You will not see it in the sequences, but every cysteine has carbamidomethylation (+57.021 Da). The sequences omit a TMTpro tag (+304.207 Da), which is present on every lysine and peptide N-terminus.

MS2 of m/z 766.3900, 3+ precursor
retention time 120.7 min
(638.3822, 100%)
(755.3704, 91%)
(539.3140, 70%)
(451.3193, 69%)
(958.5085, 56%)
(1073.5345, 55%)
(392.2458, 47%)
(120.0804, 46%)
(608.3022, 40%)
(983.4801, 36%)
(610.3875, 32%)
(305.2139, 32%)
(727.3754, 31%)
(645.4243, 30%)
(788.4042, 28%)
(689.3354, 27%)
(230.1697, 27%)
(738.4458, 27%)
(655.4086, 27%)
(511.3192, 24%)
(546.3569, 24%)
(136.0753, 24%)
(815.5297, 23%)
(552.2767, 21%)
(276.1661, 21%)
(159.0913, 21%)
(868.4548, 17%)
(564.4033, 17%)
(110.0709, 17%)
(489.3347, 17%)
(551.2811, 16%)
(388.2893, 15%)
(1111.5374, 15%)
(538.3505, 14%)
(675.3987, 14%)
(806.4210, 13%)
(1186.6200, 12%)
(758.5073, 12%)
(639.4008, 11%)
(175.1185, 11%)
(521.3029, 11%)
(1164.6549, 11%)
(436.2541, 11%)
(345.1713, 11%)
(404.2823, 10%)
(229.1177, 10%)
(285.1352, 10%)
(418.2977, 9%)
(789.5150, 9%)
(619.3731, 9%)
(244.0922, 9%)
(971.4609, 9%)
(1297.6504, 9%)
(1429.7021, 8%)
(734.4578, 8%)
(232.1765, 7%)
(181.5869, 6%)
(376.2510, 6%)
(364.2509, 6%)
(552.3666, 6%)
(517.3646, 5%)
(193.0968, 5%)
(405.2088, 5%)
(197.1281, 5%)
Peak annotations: 175.1185 = y1, 276.1661 = y2, 405.2088 = y3, 552.2767 = y4, 689.3354 = y5, 345.1713 = y5++, 788.4042 = y6, 958.5085 = y8, 1073.5345 = y9, 1186.6200 = y10, 1429.7021 = y12, 436.2541 = b1, 551.2811 = b2, 608.3022 = b3, 755.3704 = b4, 868.4548 = b5, 983.4801 = b6, 1111.5374 = b7, 1297.6504 = y11-NH3, 727.3754 = a4, 110.0709 = imm(H), 120.0804 = imm(F), 305.2139 = whole tag
Peptide: MN(+0.98)GFIDQIDGIVHFETR
Confidence: 99%
Other contenders: none
Mods: deamidation on N2 | Calculated mass: 2296.1483 Da | Explained intensity: 43% | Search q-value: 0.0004 | Source protein: COP9 signalosome complex subunit 4 (Cops4, O88544) | Protein positions: 348-364 | Species: Mus musculus | Observed mass: 2296.148 Da

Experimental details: Sample source (organism): Mus musculus. The sample: material: chondrocytes; extract: total protein (unenriched); fraction: 03. Proteins were proteolysed with trypsin. The instrument was Orbitrap Fusion Lumos.